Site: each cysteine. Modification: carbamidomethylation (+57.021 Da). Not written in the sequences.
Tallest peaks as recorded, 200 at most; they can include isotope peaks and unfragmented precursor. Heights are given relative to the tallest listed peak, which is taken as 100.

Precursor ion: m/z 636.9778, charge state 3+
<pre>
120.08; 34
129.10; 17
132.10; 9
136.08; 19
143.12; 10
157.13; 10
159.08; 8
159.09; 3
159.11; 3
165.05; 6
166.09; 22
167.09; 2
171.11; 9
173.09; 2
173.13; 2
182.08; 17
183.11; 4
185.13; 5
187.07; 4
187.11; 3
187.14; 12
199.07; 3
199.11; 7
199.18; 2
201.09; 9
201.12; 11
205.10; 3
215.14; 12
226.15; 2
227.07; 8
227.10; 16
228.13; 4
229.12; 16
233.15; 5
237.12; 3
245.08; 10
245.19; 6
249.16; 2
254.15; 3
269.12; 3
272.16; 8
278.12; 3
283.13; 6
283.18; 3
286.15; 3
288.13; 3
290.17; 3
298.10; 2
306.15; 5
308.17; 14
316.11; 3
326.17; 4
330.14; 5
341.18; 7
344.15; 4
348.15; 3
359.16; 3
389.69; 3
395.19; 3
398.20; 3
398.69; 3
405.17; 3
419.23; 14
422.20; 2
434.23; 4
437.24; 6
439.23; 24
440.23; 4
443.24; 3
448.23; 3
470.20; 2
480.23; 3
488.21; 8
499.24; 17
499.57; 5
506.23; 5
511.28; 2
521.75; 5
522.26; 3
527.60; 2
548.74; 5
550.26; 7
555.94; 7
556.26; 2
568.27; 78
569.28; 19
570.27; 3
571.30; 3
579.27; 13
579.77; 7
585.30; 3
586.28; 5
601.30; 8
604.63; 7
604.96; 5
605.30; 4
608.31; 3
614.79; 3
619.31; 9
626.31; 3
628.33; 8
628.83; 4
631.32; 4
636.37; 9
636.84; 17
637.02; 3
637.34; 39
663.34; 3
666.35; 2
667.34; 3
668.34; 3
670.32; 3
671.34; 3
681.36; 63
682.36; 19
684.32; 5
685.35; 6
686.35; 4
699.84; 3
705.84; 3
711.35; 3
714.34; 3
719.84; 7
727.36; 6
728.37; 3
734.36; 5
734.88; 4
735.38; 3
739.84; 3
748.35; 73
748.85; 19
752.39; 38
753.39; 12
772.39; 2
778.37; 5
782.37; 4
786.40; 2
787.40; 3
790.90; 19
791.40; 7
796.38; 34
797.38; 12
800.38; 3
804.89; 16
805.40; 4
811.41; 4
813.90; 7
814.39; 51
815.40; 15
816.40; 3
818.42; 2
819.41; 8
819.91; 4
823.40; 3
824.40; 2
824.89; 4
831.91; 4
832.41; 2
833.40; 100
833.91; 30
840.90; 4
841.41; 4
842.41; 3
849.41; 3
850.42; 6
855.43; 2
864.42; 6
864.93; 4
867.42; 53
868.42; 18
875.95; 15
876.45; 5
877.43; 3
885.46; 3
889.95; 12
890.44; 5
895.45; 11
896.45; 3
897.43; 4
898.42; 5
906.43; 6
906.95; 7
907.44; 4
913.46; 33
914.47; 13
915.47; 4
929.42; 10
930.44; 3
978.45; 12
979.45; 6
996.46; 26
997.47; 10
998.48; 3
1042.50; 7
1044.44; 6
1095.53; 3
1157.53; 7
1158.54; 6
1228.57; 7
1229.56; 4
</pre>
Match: IDGPKDTSVEDALERTY
P(correct): 99%
Molecular formula: C81H129N21O32 | Mass error: +0.2 ppm | Intensity explained: 49% | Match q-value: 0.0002 | From protein: Large ribosomal subunit protein uL24m (MRPL24, Q96A35) | Taxon: Homo sapiens | Precursor neutral mass: 1907.912 Da
Peak labels: Y immonium at 136.08, int(AL-CO) at 157.13, int(DA-CO) at 159.08, int(SV-CO) at 159.11, y1 at 182.08, int(AL) at 185.13, int(DA) at 187.07, int(SV) at 187.11, a2 at 201.12, int(PK) at 226.15, int(ED-H2O) at 227.07, b2 at 229.12, int(ED) at 245.08, y2 at 283.13, int(GPK) at 283.18, int(EDA-H2O) at 298.10, int(EDA) at 316.11, y5^2+ at 341.18, int(VED) at 344.15, int(DGPK) at 398.20, b8-H2O^2+ at 398.69, y3-NH3 at 422.20, y3 at 439.23, y3 iso1 at 440.23, b9-H2O^2+ at 448.23, b5 at 511.28, b10^2+ at 521.75, b10^2+ iso1 at 522.26, y4-H2O at 550.26, y4 at 568.27, y4 iso1 at 569.28, b11-H2O^2+ at 570.27, b11^2+ at 579.27, b11^2+ iso1 at 579.77, b6-H2O at 608.31, b12^2+ at 614.79, b6 at 626.31, int(PKDTSV) at 628.33, y5 at 681.36, y5 iso1 at 682.36, b7 at 727.36, b7 iso1 at 728.37, y6 at 752.39, y6 iso1 at 753.39, a8 at 786.40, b8-H2O at 796.38, b8-H2O iso1 at 797.38, b15-H2O^2+ at 804.89, b15-H2O^2+ iso1 at 805.40, b15^2+ at 813.90, b8 at 814.39, b8 iso1 at 815.40, b8 iso2 at 816.40, y15^2+ at 840.90, y15^2+ iso1 at 841.41, y7-H2O at 849.41, b16^2+ at 864.42, b16^2+ iso1 at 864.93, y7 at 867.42, y7 iso1 at 868.42, a9 at 885.46, b9-H2O at 895.45, b9-H2O iso1 at 896.45, y16^2+ at 898.42, b9 at 913.46, b9 iso1 at 914.47, b9 iso2 at 915.47, y8-H2O at 978.45, y8-H2O iso1 at 979.45, y8 at 996.46, y8 iso1 at 997.47, y8 iso2 at 998.48, b10 at 1042.50, y9 at 1095.53, b11 at 1157.53, b11 iso1 at 1158.54, b12 at 1228.57, b12 iso1 at 1229.56

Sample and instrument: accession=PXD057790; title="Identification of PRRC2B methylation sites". Material from Homo sapiens was analysed. Sample conditions: strain: HEK 293T; extract: chymotrypsin digest. Proteins were subjected to digestion with chymotrypsin. Fragmentation: HCD; instrument: Q Exactive.